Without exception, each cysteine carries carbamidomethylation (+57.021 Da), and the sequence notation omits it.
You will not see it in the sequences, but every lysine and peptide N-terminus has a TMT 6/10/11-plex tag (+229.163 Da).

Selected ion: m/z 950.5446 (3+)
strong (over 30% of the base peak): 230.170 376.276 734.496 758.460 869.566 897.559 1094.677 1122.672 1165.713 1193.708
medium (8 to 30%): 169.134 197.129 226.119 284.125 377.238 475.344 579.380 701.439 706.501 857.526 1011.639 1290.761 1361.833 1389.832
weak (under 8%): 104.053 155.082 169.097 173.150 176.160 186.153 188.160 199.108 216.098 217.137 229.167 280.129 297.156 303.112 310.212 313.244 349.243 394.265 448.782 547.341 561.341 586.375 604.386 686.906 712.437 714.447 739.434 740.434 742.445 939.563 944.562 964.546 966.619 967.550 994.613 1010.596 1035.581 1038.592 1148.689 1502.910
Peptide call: FKYPQAPVIMGNTSVGPEVK
ID confidence: secure, 99%
Competing matches: none
Modifications: only the fixed ones
Precursor error: -0.3 ppm
Bonds covered: 16 of 19
Organism: Homo sapiens
Neutral mass: 2848.612 Da
Order not fixed by the main ion series: M10-T13
Fragment ions: imm(M) (104.053), internal GP (155.082), internal AP (169.097), internal PV-CO (169.134), internal PV (197.129), internal NT (216.098), internal PQ (226.119), intact tag (230.170), internal GPE (284.125), internal PQA (297.156), internal MGN (303.112), internal PVI (310.212), a1 (349.243), y1 (376.276), b1 (377.238), y2 (475.344), y3-H2O (586.375), y3 (604.386), b8-NH3^2 (686.906), y4 (701.439), a2 (706.501), b2 (734.496), y5 (758.460), y6 (857.526), a3 (869.566), b3 (897.559), y7 (944.562), a4 (966.619), b4 (994.613), a5 (1094.677), b5 (1122.672), a6 (1165.713), b6 (1193.708), b7 (1290.761), a8 (1361.833), b8 (1389.832), b9 (1502.910)

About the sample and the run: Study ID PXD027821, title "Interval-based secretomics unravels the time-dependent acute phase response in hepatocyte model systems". The sample is from Homo sapiens. Sample conditions: material: secretome (cell culture supernatant). Protease for the digest: trypsin. Measured on Q Exactive.